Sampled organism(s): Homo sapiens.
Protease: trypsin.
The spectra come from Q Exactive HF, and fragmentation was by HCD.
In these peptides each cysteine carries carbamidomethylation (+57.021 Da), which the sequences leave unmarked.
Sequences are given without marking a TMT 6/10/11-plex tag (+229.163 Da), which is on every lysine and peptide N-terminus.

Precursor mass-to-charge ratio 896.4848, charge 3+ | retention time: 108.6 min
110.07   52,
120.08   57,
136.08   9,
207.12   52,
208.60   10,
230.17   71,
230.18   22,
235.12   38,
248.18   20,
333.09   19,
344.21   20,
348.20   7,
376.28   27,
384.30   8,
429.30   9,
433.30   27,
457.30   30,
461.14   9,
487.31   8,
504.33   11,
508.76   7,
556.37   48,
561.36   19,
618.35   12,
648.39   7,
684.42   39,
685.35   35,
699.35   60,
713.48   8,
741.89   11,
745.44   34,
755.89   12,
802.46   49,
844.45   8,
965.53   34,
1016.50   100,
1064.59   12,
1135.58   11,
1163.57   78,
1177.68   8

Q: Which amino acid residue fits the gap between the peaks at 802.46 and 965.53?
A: Gap of 163.07 observed, consistent with residue mass 163.06 for tyrosine (Y).

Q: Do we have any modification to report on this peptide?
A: Negative.

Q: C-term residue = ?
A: Lysine, written K.

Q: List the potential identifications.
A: NLVQCGDFPHLLVYGPSGAGK (confident, 99%)

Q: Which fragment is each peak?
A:
1016.50 → b7
1163.57 → b8
230.17 → intact tag
699.35 → b10++
120.08 → immonium F
207.12 → internal PH-CO
110.07 → immonium H
802.46 → y7
556.37 → b3
684.42 → b4
235.12 → internal PH
745.44 → y6
965.53 → y8
457.30 → b2
433.30 → y2
376.28 → y1
344.21 → b1
333.09 → internal CGD
561.36 → y4
1064.59 → y9
755.89 → b11++
504.33 → y3
1135.58 → a8
429.30 → a2
461.14 → internal QCGD
136.08 → immonium Y
1177.68 → y10
487.31 → y3-NH3
844.45 → b5
648.39 → y5
348.20 → internal PHL

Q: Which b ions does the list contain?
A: b1, b2, b3, b4, b5, b7, b8, b10 and b11.

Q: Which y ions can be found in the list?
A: y1, y2, y3, y4, y5, y6, y7, y8, y9 and y10.

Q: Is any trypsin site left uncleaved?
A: Missed sites: 0.